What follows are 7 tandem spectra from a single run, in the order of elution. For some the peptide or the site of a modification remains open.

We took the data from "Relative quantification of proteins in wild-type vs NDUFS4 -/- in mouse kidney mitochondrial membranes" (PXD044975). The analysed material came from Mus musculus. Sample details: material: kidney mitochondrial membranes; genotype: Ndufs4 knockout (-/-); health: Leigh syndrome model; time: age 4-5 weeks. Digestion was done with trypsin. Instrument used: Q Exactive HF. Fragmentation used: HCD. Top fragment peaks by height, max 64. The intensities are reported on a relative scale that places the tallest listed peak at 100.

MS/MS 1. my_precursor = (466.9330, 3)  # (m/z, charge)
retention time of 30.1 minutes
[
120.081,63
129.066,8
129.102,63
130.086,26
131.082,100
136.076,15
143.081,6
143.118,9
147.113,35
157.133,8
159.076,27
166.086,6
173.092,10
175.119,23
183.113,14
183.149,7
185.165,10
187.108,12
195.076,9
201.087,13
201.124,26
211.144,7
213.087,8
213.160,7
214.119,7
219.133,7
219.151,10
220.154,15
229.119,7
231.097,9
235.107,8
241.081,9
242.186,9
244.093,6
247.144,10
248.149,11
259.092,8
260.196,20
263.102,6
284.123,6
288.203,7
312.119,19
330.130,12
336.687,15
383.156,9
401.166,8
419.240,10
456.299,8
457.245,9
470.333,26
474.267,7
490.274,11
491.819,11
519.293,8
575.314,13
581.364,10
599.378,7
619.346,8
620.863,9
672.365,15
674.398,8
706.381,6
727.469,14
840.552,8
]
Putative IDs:
#1 SAEEAALKEPIIK, probability 99%
Formula: C62H107N15O21 | Protein: Methylcrotonoyl-CoA carboxylase beta chain, mitochondrial (Mccc2, Q3ULD5) | Termini: one end was not made by the enzyme | Stretches of unproven order: S1-A2, P10-I11
Peaks accounted for: [(131.08, "a2"), (129.10, "y1-H2O"), (147.11, "y1"), (159.08, "b2"), (130.09, "y1-NH3"), (470.33, "y4"), (260.20, "y2"), (312.12, "int. AEE-H2O"), (727.47, "y6"), (330.13, "int. AEE"), (491.82, "y9++"), (581.36, "y5-H2O"), (620.86, "y11++"), (242.19, "y2-H2O"), (840.55, "y7"), (401.17, "int. AEEA"), (456.30, "y8++"), (599.38, "y5")]

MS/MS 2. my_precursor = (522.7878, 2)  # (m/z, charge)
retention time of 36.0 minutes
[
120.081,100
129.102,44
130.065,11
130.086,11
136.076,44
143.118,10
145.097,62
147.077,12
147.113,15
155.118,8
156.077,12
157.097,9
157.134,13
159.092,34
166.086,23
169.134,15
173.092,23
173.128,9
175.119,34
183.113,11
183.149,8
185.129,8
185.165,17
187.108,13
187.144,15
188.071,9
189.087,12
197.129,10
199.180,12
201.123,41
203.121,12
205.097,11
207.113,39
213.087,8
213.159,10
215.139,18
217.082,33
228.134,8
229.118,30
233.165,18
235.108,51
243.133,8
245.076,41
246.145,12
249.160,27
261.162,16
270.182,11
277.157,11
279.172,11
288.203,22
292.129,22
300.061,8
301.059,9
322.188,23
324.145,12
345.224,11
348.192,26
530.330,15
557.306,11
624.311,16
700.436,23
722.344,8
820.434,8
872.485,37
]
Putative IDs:
#1 TAGDGLIELR, probability 99%
Formula: C44H77N13O16 | Termini: one end was not made by the enzyme | Stretches of unproven order: T1-A2, G3-D4, G5-L6, I7-E8
Peaks accounted for: [(145.10, "a2"), (872.49, "y8"), (175.12, "y1"), (173.09, "b2"), (700.44, "y6"), (288.20, "y2"), (530.33, "y4")]

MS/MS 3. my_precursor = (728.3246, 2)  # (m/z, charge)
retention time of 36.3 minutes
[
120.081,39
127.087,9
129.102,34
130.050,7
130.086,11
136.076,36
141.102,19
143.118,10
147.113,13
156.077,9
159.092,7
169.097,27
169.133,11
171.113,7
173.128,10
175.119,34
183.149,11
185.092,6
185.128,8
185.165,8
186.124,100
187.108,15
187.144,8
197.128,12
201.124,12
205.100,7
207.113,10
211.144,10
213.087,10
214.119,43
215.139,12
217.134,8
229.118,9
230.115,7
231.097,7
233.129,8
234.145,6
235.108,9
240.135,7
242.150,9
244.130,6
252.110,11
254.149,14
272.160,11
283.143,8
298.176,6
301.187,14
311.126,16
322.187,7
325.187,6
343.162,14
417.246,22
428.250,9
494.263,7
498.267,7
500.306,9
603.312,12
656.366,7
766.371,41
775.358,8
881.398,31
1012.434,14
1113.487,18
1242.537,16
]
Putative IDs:
#1 NVETMN(+0.98)YADIER, probability 99%
Formula: C60H94N16O24S | Protein: Dihydrolipoyllysine-residue succinyltransferase component of 2-oxoglutarate dehydrogenase complex, mitochondrial (Dlst, Q9D2G2) | Stretches of unproven order: N1-V2, A8-D9, I10-E11
Peaks accounted for: [(186.12, "a2"), (214.12, "b2"), (766.37, "y6"), (136.08, "immonium Y"), (175.12, "y1"), (881.40, "y7"), (417.25, "y3"), (1113.49, "y9"), (1242.54, "y10"), (1012.43, "y8"), (343.16, "b3"), (201.12, "int. VE-CO"), (603.31, "y5"), (213.09, "int. ET-H2O"), (207.11, "int. YA-CO"), (235.11, "int. YA"), (229.12, "int. VE"), (231.10, "int. ET")]

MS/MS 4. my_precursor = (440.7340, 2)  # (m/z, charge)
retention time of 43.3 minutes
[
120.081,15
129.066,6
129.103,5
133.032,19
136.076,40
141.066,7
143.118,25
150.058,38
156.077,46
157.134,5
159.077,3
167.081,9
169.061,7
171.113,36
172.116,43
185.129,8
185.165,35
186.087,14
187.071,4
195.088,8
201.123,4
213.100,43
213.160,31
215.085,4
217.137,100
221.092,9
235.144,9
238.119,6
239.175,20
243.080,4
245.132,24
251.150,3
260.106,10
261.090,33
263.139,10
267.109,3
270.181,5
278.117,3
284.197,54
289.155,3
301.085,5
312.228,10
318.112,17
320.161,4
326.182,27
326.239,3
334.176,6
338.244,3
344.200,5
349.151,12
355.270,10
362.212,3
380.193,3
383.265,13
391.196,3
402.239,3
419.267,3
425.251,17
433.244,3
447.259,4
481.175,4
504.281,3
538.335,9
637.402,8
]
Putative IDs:
#1 VALVYGQM, probability 98%
Formula: C40H65N9O11S | Protein: ATP synthase F(1) complex catalytic subunit beta, mitochondrial (Atp5f1b, P56480) | Termini: one end was not made by the enzyme | Stretches of unproven order: V1-A2, Y5-G6
Peaks accounted for: [(284.20, "b3"), (136.08, "immonium Y"), (150.06, "y1"), (171.11, "b2"), (261.09, "y2-NH3"), (143.12, "a2"), (318.11, "y3-NH3"), (383.27, "b4"), (349.15, "int. YGQ"), (260.11, "y2-H2O"), (355.27, "a4"), (320.16, "int. VYG"), (447.26, "int. ALVY"), (481.18, "y4-NH3"), (278.12, "y2"), (433.24, "int. LVYG")]

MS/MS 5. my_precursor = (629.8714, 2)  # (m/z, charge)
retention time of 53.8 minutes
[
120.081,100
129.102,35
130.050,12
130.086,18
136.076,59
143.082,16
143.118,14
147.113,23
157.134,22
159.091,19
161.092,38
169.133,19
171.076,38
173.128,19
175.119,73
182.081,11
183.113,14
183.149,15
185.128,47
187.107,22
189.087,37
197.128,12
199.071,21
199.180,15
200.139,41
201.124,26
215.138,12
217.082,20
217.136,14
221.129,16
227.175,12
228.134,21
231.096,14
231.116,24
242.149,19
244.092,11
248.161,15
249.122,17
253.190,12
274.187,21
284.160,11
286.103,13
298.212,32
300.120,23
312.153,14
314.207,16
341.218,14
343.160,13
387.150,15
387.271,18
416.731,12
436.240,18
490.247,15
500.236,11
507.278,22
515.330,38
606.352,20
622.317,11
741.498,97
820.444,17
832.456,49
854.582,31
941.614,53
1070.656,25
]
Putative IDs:
#1 TSESLILQLVR, probability 99%
Formula: C55H99N15O18 | Protein: Isochorismatase domain-containing protein 2A (Isoc2a, P85094) | Termini: one end was not made by the enzyme | Stretches of unproven order: T1-S2
Peaks accounted for: [(741.50, "y6"), (175.12, "y1"), (941.61, "y8"), (171.08, "b2-H2O"), (161.09, "a2"), (515.33, "y4"), (189.09, "b2"), (854.58, "y7"), (1070.66, "y9"), (300.12, "b3-H2O"), (274.19, "y2"), (387.27, "y3"), (314.21, "int. SLI"), (387.15, "b4-H2O"), (341.22, "int. QLV"), (500.24, "b5-H2O")]

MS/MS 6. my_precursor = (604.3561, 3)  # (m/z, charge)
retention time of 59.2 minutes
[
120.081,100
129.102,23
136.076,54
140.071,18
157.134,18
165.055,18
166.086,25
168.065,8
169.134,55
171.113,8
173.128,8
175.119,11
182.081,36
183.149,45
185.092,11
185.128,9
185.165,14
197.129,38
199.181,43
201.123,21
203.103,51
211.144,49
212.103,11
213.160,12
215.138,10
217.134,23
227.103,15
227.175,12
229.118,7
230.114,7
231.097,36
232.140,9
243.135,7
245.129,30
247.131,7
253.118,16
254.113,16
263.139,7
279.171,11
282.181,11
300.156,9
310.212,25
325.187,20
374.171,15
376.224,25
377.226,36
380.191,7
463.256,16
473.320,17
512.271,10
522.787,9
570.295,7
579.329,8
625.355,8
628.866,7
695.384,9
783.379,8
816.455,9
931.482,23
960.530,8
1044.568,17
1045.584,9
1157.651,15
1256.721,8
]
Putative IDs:
#1 IIPVLSDILQESVKEK, probability 40%
Peaks accounted for: [(199.18, "a2"), (129.10, "y1-H2O"), (227.18, "b2"), (960.53, "y8")]

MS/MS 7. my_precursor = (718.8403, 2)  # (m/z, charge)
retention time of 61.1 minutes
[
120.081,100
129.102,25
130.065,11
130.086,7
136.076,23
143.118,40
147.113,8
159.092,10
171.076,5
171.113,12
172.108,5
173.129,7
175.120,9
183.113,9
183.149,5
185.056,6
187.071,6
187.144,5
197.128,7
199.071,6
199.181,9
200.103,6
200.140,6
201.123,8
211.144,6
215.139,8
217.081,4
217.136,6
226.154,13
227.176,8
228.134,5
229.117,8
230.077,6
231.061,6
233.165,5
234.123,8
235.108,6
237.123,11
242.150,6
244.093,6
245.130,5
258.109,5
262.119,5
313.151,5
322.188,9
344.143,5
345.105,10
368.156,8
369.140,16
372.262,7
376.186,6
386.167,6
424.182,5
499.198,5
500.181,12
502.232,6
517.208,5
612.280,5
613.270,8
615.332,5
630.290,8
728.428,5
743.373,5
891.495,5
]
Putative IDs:
#1 QAADMILLDDNFA, probability 99%
Formula: C62H97N15O22S | Termini: one end was not made by the enzyme | Stretches of unproven order: Q1-A2, A3-D4, L8-N11, F12-A13
Peaks accounted for: [(120.08, "immonium F"), (369.14, "b4-NH3"), (500.18, "b5-NH3"), (237.12, "y2"), (345.11, "int. DDN"), (630.29, "b6"), (613.27, "b6-NH3"), (368.16, "b4-H2O"), (200.10, "b2"), (386.17, "b4"), (499.20, "b5-H2O"), (517.21, "b5"), (743.37, "b7"), (612.28, "b6-H2O"), (344.14, "int. LDD"), (172.11, "a2"), (258.11, "int. AAD")]